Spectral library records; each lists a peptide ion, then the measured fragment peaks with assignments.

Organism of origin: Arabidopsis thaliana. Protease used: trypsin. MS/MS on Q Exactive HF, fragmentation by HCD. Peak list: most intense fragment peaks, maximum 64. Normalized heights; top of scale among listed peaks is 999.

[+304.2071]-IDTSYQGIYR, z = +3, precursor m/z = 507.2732
101.072 → 141 <imm(Q)>
102.055 → 93
110.061 → 94
110.072 → 503
119.050 → 54
120.081 → 510
136.076 → 999 <imm(Y)>
143.118 → 44
158.093 → 82 <y(1)-NH3>
159.077 → 45
169.134 → 46
173.150 → 46
175.119 → 282 <y(1)>
181.097 → 44
197.129 → 49
199.072 → 59
206.093 → 44
223.108 → 41
230.171 → 435
232.178 → 87
248.194 → 48
288.203 → 73
305.214 → 426 <whole tag>
321.156 → 88 <y(2)-NH3>
322.240 → 42
323.225 → 53
326.172 → 56
338.182 → 63 <y(2)>
368.157 → 52
376.252 → 72
376.287 → 60
383.748 → 41
388.288 → 165
390.304 → 142 <a(1)>
392.755 → 46
404.283 → 171
406.262 → 43
418.299 → 478 <b(1)>
420.240 → 65
437.250 → 49
450.319 → 42
451.320 → 555
465.245 → 297
475.320 → 124
486.235 → 90
517.368 → 70
533.326 → 202 <b(2)>
550.336 → 55
550.390 → 98
578.330 → 117
590.347 → 387
616.363 → 74 <b(3)-H2O>
619.323 → 102 <y(5)-NH3>
634.374 → 82 <b(3)>
636.346 → 147 <y(5)>
647.442 → 290
661.384 → 81
677.375 → 54
693.407 → 43 <a(4)>
701.393 → 41
703.394 → 147 <b(4)-H2O>
721.405 → 120 <b(4)>
789.442 → 75
799.409 → 72 <y(6)>
Reliability: 99%